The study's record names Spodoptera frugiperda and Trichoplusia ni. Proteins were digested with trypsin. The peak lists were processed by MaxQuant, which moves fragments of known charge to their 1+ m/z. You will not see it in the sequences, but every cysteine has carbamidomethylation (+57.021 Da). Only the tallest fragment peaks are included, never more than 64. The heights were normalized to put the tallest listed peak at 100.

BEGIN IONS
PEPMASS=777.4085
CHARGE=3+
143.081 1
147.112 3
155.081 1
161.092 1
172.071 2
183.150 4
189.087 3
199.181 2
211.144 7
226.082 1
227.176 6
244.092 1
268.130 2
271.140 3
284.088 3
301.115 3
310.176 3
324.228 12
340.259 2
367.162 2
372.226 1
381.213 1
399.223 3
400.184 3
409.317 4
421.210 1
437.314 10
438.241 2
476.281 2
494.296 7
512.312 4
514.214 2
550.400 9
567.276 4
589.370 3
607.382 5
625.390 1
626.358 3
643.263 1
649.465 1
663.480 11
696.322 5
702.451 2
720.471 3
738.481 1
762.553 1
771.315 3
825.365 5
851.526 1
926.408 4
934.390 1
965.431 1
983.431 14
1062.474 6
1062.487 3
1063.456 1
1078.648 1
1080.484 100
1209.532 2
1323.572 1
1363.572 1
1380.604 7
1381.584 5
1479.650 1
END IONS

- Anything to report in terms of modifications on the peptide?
  No modifications to list.

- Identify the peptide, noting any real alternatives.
  STPLLILLVGNEPGTEEEQYK
P(correct): 99%

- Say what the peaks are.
  147.112 → y1
155.081 → internal-PG
161.092 → a2
172.071 → internal-GN
183.150 → internal-PL-CO
189.087 → b2
199.181 → internal-LL-CO
211.144 → internal-PL
226.082 → internal-NE-H2O
227.176 → internal-LL
244.092 → internal-NE
268.130 → b3-H2O
271.140 → internal-VGN
301.115 → internal-GNE
310.176 → y2
324.228 → internal-PLL
340.259 → internal-LLI
381.213 → b4-H2O
399.223 → b4
400.184 → internal-VGNE
421.210 → y3-NH3
437.314 → internal-PLLI
438.241 → y3
494.296 → b5-H2O
512.312 → b5
514.214 → internal-PGTEE
550.400 → internal-PLLIL
567.276 → y4
607.382 → b6-H2O
625.390 → b6
663.480 → internal-PLLILL
696.322 → y5
720.471 → b7-H2O
738.481 → b7
825.365 → y6
926.408 → y7
965.431 → y8-H2O
983.431 → y8
1062.474 → y9-H2O
1063.456 → y9-NH3
1080.484 → y9
1209.532 → y10
1323.572 → y11
1363.572 → y12-NH3
1380.604 → y12
1479.650 → y13

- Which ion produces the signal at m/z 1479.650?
  m/z 1479.650: y13, the last 13 residues (VGNEPGTEEEQYK), charge 1+.

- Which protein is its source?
  Protein SMG5 (LOC113503368, A0A7E5WL39, Trichoplusia ni), residues 932 to 952.

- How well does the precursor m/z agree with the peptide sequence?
  The computed m/z is 777.4090; the error is therefore -0.7 ppm.

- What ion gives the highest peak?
  The annotation at m/z 1080.484 is y9, which stands for the last 9 residues (PGTEEEQYK), charge 1+.